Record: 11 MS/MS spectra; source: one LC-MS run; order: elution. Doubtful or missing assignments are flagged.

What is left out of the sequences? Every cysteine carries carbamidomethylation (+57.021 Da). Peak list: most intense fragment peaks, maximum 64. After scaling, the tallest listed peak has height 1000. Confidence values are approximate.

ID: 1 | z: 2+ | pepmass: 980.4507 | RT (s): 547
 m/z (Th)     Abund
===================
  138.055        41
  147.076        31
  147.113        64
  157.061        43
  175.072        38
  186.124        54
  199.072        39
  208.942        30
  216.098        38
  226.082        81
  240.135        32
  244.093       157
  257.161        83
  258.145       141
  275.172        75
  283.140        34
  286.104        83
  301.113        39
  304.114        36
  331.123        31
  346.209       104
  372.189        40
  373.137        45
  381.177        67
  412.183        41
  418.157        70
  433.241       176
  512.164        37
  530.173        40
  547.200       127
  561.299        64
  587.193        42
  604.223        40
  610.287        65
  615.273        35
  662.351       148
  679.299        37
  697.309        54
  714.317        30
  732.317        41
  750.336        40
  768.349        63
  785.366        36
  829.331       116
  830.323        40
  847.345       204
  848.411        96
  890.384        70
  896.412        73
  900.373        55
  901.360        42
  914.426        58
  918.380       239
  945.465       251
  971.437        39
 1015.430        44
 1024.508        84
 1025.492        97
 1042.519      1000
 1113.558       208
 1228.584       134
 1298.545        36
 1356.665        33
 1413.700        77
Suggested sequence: SSENEGKDAPPGETQSAQK
How sure: 0.99
Formula: C78H126N24O35
Share of listed intensity explained: 88%
Backbone bonds with an ion: 16 of 18
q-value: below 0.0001
Taxon: Felis catus
Neutral mass: 1958.887 Da
Ion assignments: 147.113 y1 | 275.172 y2 | 346.209 y3 | 433.241 y4 | 561.299 y5 | 662.351 y6 | 848.411 y8 | 945.465 y9 | 1042.519 y10 | 1113.558 y11 | 1228.584 y12 | 1356.665 y13 | 1413.700 y14 | 175.072 b2 | 304.114 b3 | 418.157 b4 | 547.200 b5 | 604.223 b6 | 732.317 b7 | 847.345 b8 | 918.380 b9 | 1015.430 b10 | 1298.545 b13 | 257.161 y2-H2O | 258.145 y2-NH3 | 1024.508 y10-H2O | 1025.492 y10-NH3 | 157.061 b2-H2O | 286.104 b3-H2O | 530.173 b5-NH3 | 587.193 b6-NH3 | 829.331 b8-H2O | 830.323 b8-NH3 | 900.373 b9-H2O | 901.360 b9-NH3 | 147.076 a2 | 890.384 a9 | 971.437 precursor-H2O++ | 186.124 internal-GK | 216.098 internal-QS | 226.082 internal-EN-H2O | 244.093 internal-EN | 301.113 internal-NEG | 331.123 internal-SEN | 372.189 internal-GKDA | 373.137 internal-ENE | 381.177 internal-DAPP | 610.287 internal-PPGETQ

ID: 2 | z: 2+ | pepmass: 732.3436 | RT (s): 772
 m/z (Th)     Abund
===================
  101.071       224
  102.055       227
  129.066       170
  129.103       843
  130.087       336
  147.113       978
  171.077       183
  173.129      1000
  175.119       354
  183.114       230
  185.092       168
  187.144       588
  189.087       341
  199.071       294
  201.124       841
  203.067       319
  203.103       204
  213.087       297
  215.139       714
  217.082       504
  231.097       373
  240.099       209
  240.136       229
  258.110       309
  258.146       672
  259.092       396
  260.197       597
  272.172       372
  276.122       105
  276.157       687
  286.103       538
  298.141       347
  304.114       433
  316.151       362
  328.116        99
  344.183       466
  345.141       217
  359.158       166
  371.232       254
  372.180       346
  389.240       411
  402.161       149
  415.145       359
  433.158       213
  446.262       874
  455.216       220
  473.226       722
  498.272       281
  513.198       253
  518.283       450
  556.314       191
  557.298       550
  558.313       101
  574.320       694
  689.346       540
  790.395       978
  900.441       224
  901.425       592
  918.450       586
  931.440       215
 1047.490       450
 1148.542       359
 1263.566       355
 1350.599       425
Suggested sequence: ISDTEQTDQGIEK
How sure: 0.99
Formula: C59H98N16O27
Share of listed intensity explained: 72%
Backbone bonds with an ion: 12 of 12
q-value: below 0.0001
Taxon: Felis catus
Neutral mass: 1462.673 Da
Ion assignments: 147.113 y1 | 276.157 y2 | 389.240 y3 | 446.262 y4 | 574.320 y5 | 689.346 y6 | 790.395 y7 | 918.450 y8 | 1047.490 y9 | 1148.542 y10 | 1263.566 y11 | 1350.599 y12 | 201.124 b2 | 316.151 b3 | 129.103 y1-H2O | 130.087 y1-NH3 | 258.146 y2-H2O | 371.232 y3-H2O | 556.314 y5-H2O | 557.298 y5-NH3 | 900.441 y8-H2O | 901.425 y8-NH3 | 183.114 b2-H2O | 298.141 b3-H2O | 173.129 a2 | 189.087 internal-DT-CO | 199.071 internal-DT-H2O | 203.067 internal-SD | 203.103 internal-TE-CO | 213.087 internal-TE-H2O | 217.082 internal-DT | 231.097 internal-TE | 240.099 internal-EQ-H2O | 258.110 internal-EQ | 286.103 internal-SDT-H2O | 304.114 internal-SDT | 345.141 internal-QTD | 359.158 internal-TEQ | 402.161 internal-TDQG | 433.158 internal-SDTE | 101.071 imm Q | 102.055 imm E

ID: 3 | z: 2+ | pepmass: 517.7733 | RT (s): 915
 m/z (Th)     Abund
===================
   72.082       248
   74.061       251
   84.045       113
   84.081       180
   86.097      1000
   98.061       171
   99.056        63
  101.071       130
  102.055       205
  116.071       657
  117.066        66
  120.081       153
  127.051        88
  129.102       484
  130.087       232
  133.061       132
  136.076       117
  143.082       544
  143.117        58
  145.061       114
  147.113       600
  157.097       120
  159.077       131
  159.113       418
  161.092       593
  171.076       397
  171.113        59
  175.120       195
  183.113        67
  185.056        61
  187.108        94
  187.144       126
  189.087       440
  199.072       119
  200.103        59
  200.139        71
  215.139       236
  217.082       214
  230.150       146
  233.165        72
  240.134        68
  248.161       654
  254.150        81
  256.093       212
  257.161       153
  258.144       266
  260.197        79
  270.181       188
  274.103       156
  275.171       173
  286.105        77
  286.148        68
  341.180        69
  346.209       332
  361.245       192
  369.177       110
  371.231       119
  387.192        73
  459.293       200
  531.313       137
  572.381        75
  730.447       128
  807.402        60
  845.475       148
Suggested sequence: SVTTDPSSLK
How sure: 0.75
Neutral mass: 1033.532 Da
Ion assignments: 147.113 y1 | 260.197 y2 | 531.313 y5 | 187.108 b2 | 129.102 y1-H2O | 130.087 y1-NH3 | 159.113 a2 | 72.082 imm V | 74.061 imm T | 84.081 imm K-NH3 | 86.097 imm L/I
Likely also present: STDGTILAQK (2+, m/z 517.28): 189.087 b2 | 275.171 y2 | 346.209 y3 | 459.293 y4 | 730.447 y7 | 845.475 y8

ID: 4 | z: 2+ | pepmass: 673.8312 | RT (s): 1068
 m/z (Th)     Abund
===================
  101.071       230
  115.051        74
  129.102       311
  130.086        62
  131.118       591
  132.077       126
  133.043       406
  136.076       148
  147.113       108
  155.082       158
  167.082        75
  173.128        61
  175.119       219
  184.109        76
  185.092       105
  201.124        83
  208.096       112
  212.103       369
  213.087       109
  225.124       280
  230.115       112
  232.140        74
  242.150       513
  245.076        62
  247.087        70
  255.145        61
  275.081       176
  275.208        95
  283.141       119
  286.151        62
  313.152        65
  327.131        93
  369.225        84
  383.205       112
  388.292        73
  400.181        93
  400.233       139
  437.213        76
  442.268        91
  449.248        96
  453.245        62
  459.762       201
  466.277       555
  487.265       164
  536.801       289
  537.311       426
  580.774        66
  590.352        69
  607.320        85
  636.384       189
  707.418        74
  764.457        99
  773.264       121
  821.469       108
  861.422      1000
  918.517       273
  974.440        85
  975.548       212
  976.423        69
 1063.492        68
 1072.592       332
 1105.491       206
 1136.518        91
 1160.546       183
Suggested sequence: GGCPGPGGAVAPPPR
How sure: 0.99
Formula: C57H91N19O17S
Share of listed intensity explained: 41%
Backbone bonds with an ion: 11 of 14
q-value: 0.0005
Taxon: Felis catus
Neutral mass: 1345.648 Da
Ion assignments: 175.119 y1 | 369.225 y3 | 466.277 y4 | 537.311 y5 | 636.384 y6 | 707.418 y7 | 821.469 y9 | 918.517 y10 | 459.762 y10++ | 975.548 y11 | 1072.592 y12 | 536.801 y12++ | 115.051 b2 | 275.081 b3 | 255.145 y2-NH3 | 449.248 y4-NH3 | 247.087 a3 | 212.103 internal-GPG | 283.141 internal-PGGA | 437.213 internal-PGPGGA | 453.245 internal-PGGAVA | 133.043 imm C(cam)
Likely also present: IQSTQTVTPNDEDSDIKK (3+, m/z 673.67): 147.113 y1 | 242.150 b2 | 275.208 y2 | 388.292 y3 | 590.352 y5 | 1063.492 y9 | 1160.546 y10

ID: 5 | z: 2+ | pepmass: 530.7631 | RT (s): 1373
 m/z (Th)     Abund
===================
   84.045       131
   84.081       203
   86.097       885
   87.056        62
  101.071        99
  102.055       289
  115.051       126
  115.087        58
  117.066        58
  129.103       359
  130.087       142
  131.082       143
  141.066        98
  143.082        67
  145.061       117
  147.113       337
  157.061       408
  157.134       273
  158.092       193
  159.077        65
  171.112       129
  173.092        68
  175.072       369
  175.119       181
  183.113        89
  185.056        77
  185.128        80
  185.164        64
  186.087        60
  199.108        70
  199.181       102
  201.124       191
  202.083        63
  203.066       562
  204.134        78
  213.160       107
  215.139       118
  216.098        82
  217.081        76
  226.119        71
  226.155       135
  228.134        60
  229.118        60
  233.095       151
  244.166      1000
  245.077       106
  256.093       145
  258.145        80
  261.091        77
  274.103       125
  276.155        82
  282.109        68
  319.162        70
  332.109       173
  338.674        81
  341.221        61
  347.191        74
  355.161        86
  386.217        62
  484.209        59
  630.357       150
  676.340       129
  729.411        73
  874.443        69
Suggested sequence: SDEVDSAIPK
How sure: 0.99
Formula: C44H73N11O19
Share of listed intensity explained: 50%
Backbone bonds with an ion: 4 of 9
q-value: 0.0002
Taxon: Felis catus
Neutral mass: 1059.512 Da
Ion assignments: 147.113 y1 | 244.166 y2 | 729.411 y7 | 203.066 b2 | 332.109 b3 | 129.103 y1-H2O | 130.087 y1-NH3 | 226.155 y2-H2O | 185.056 b2-H2O | 175.072 a2 | 256.093 internal-DSA-H2O | 274.103 internal-DSA | 84.045 imm E-H2O | 84.081 imm K-NH3 | 86.097 imm L/I | 102.055 imm E

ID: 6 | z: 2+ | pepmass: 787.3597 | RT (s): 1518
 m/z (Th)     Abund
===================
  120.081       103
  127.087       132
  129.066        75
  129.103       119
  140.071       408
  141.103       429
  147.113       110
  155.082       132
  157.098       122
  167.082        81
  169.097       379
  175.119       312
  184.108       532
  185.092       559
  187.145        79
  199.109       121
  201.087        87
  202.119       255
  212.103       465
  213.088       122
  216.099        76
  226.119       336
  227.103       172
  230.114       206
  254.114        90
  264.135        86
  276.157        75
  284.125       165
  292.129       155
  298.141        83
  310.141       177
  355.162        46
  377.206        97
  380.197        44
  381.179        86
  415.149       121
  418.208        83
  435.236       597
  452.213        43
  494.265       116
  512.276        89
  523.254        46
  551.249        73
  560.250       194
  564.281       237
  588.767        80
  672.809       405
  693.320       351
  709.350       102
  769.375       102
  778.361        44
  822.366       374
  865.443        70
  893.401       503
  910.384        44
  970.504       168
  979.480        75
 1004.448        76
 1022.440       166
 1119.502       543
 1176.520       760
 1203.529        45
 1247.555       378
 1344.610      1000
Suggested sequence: QTPAGPEAEEEPYR
How sure: 0.99
Formula: C67H100N18O26
Share of listed intensity explained: 72%
Backbone bonds with an ion: 11 of 13
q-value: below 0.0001
Neutral mass: 1572.705 Da
Ion assignments: 175.119 y1 | 435.236 y3 | 564.281 y4 | 693.320 y5 | 822.366 y6 | 893.401 y7 | 1022.440 y8 | 1119.502 y9 | 560.250 y9++ | 1176.520 y10 | 588.767 y10++ | 1247.555 y11 | 1344.610 y12 | 672.809 y12++ | 230.114 b2 | 418.208 y3-NH3 | 551.249 y9-H2O++ | 212.103 b2-H2O | 213.088 b2-NH3 | 310.141 b3-NH3 | 380.197 b4-H2O | 381.179 b4-NH3 | 202.119 a2 | 778.361 precursor-H2O++ | 127.087 internal-GP-CO | 129.066 internal-AG | 141.103 internal-PA-CO | 155.082 internal-GP | 169.097 internal-PA | 199.109 internal-TP | 201.087 internal-EA | 226.119 internal-PAG | 227.103 internal-PE | 284.125 internal-GPE | 298.141 internal-PEA | 355.162 internal-AGPE | 452.213 internal-PAGPE | 523.254 internal-PAGPEA

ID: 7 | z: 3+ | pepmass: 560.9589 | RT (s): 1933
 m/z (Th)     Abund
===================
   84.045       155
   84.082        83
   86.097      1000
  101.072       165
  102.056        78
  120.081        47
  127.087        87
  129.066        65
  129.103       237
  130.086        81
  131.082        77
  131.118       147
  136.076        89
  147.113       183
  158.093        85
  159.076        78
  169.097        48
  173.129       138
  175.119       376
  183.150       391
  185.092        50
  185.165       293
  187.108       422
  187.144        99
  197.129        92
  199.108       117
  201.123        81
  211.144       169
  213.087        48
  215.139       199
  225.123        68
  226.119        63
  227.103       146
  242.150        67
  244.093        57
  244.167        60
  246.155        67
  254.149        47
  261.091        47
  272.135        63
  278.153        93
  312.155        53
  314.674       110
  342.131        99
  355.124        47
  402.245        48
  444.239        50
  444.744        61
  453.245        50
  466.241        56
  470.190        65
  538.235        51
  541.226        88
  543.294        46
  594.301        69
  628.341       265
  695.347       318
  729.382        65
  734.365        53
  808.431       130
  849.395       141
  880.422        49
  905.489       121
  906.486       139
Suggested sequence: VIPEDGAAAQTPEQVR
How sure: 0.90
Formula: C71H117N21O26
Share of listed intensity explained: 36%
Backbone bonds with an ion: 4 of 15
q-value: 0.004
Taxon: Felis catus
Neutral mass: 1679.855 Da
Ion assignments: 175.119 y1 | 402.245 y3 | 628.341 y5 | 314.674 y5++ | 729.382 y6 | 158.093 y1-NH3 | 185.165 a2 | 244.093 internal-DGA | 342.131 internal-PED | 470.190 internal-PEDGA | 541.226 internal-PEDGAA | 84.045 imm E-H2O | 86.097 imm L/I | 101.072 imm Q | 102.056 imm E

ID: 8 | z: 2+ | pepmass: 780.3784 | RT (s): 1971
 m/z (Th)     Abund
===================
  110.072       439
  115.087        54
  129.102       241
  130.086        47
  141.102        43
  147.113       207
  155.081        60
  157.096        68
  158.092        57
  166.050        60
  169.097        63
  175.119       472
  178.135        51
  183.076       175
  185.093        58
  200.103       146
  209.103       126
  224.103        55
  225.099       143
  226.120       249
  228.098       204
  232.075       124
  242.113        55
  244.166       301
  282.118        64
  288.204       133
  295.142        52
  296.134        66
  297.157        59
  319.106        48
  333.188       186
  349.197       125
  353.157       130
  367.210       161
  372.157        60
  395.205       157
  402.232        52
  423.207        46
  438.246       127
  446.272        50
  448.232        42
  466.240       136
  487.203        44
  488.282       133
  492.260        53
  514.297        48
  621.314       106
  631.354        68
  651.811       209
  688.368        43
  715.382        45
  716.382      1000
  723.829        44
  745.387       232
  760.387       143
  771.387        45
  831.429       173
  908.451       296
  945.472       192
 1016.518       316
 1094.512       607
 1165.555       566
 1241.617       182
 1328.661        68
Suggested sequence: ACSPQANAENAISAR
How sure: 0.90
Formula: C61H102N22O24S
Share of listed intensity explained: 23%
Backbone bonds with an ion: 10 of 14
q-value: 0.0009
Taxon: Felis catus
Neutral mass: 1558.742 Da
Ion assignments: 175.119 y1 | 333.188 y3 | 446.272 y4 | 631.354 y6 | 760.387 y7 | 831.429 y8 | 945.472 y9 | 1016.518 y10 | 1241.617 y12 | 621.314 y12++ | 1328.661 y13 | 232.075 b2 | 319.106 b3 | 158.092 y1-NH3 | 297.157 internal-PQA

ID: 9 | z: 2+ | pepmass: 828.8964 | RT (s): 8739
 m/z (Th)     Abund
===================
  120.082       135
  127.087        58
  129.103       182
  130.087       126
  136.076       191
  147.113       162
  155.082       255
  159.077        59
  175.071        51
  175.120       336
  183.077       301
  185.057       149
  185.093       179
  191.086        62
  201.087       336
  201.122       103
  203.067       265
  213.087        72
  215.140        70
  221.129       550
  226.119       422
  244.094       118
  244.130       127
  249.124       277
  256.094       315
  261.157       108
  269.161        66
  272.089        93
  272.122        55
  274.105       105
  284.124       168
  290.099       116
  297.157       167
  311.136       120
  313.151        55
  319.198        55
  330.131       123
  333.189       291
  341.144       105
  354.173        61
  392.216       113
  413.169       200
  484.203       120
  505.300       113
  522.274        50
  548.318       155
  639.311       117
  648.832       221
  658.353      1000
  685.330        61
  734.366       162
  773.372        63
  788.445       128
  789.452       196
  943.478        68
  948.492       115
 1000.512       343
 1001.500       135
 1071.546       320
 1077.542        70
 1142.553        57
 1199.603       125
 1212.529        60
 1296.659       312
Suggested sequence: DSASPGAAGGLDPLDSAR
How sure: 0.99
Formula: C67H109N21O28
Share of listed intensity explained: 42%
Backbone bonds with an ion: 10 of 17
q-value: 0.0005
Taxon: Felis catus
Neutral mass: 1655.778 Da
Ion assignments: 175.120 y1 | 333.189 y3 | 658.353 y6 | 943.478 y9 | 1000.512 y10 | 1071.546 y11 | 1199.603 y13 | 1296.659 y14 | 648.832 y14++ | 203.067 b2 | 274.105 b3 | 185.057 b2-H2O | 256.094 b3-H2O | 175.071 a2 | 226.119 internal-PGA | 297.157 internal-PGAA | 313.151 internal-ASPG

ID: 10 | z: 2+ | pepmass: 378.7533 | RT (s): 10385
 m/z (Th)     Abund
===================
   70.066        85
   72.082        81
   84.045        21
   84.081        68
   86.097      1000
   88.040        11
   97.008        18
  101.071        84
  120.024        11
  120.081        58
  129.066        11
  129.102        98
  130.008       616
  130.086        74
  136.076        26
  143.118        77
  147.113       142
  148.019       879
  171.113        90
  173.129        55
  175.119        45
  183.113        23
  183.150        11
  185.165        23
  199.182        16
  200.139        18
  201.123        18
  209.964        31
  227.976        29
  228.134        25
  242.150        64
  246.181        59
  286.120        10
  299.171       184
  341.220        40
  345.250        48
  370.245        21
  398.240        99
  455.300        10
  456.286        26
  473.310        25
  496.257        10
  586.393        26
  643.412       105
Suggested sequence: LGLQVVK
How sure: 0.99
Formula: C35H65N9O9
Share of listed intensity explained: 53%
Backbone bonds with an ion: 6 of 6
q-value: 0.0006
Taxon: Felis catus
Neutral mass: 755.492 Da
Ion assignments: 147.113 y1 | 246.181 y2 | 345.250 y3 | 473.310 y4 | 586.393 y5 | 643.412 y6 | 171.113 b2 | 129.102 y1-H2O | 130.086 y1-NH3 | 455.300 y4-H2O | 456.286 y4-NH3 | 143.118 a2 | 299.171 internal-GLQ | 341.220 internal-LQV | 398.240 internal-GLQV | 72.082 imm V | 84.045 imm Q-NH3 | 84.081 imm K-NH3 | 86.097 imm L/I | 101.071 imm Q

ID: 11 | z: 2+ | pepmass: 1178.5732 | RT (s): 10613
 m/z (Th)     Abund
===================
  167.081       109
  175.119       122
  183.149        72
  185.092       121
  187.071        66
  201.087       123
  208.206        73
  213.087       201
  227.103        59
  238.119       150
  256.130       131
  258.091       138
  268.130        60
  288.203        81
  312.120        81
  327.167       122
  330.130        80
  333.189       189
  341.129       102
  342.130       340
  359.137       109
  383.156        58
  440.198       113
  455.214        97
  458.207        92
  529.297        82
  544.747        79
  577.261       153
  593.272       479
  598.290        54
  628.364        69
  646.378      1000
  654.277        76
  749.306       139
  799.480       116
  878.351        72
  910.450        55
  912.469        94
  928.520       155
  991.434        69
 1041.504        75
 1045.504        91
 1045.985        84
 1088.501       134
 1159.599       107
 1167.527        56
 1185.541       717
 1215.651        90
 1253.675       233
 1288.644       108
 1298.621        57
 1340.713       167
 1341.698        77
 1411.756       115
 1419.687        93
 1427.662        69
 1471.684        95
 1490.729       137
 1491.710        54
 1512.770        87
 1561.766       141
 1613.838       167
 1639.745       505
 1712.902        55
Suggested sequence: GEVPCTVTTASPLDEPTLAELR
How sure: 0.90
Formula: C100H166N26O37S
Share of listed intensity explained: 16%
Backbone bonds with an ion: 11 of 21
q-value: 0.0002
Taxon: Felis catus
Neutral mass: 2355.132 Da
Ion assignments: 175.119 y1 | 288.203 y2 | 799.480 y7 | 928.520 y8 | 1253.675 y11 | 1340.713 y12 | 1411.756 y13 | 1512.770 y14 | 1613.838 y15 | 1712.902 y16 | 187.071 b2 | 268.130 b3-H2O

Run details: Sampled organism(s): Felis catus. Tissue homogenized in 8 M urea, reduced (TCEP), alkylated (iodoacetamide), trypsin digested, C18 cleaned; nanoLC DDA on Q Exactive HF, mostly 4 h gradients, three replicate runs per tissue. Recorded for this sample: material: brain tissue; health: healthy. Digestion protease: trypsin. Mass spectrometer: Q Exactive HF. Fragmentation method: HCD.